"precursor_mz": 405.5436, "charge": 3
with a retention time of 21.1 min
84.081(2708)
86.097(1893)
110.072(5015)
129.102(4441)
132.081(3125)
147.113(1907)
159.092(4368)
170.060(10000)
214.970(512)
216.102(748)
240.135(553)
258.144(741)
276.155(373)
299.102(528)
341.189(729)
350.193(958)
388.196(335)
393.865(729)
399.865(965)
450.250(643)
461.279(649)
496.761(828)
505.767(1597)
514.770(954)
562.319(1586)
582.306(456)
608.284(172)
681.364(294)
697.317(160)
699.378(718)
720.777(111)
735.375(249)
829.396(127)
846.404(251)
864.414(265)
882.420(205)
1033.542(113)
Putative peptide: WESLHTGKEK (prob. 99%)
Calculated mass: 1213.6091 Da
Intensity explained: 60%
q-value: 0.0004
Source protein: Thyroid hormone receptor-associated protein 3 (Thrap3, Q569Z6)
Taxon: Mus musculus
Observed mass: 1213.609 Da
Explained peaks:
84.081(2708) (immonium K-NH3)
86.097(1893) (immonium L/I)
110.072(5015) (immonium H)
129.102(4441) (y1-H2O+)
132.081(3125) (?)
147.113(1907) (y1+)
159.092(4368) (immonium W)
170.060(10000) (?)
214.970(512) (?)
216.102(748) (?)
240.135(553) (?)
258.144(741) (y2-H2O+)
276.155(373) (y2+)
299.102(528) (?)
341.189(729) (y6-H2O++)
350.193(958) (y6++)
388.196(335) (?)
393.865(729) (?)
399.865(965) (precursor-NH3+++)
450.250(643) (y8++)
461.279(649) (?)
496.761(828) (?)
505.767(1597) (y9-H2O++)
514.770(954) (y9++)
562.319(1586) (y5+)
582.306(456) (?)
608.284(172) (?)
681.364(294) (y6-H2O+)
697.317(160) (?)
699.378(718) (y6+)
720.777(111) (?)
735.375(249) (?)
829.396(127) (?)
846.404(251) (?)
864.414(265) (?)
882.420(205) (?)
1033.542(113) (?)

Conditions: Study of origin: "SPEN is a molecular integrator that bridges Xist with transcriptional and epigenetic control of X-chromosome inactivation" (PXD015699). Source organism: Mus musculus. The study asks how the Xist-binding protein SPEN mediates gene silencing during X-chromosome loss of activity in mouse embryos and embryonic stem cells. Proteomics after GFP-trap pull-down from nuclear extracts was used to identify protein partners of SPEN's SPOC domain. Recorded for this sample: material: nuclear extract; extract: GFP-trap immunoprecipitate. The peptides come from proteins digested with trypsin. Fragmentation was carried out by HCD, with Q Exactive HF-X as the instrument.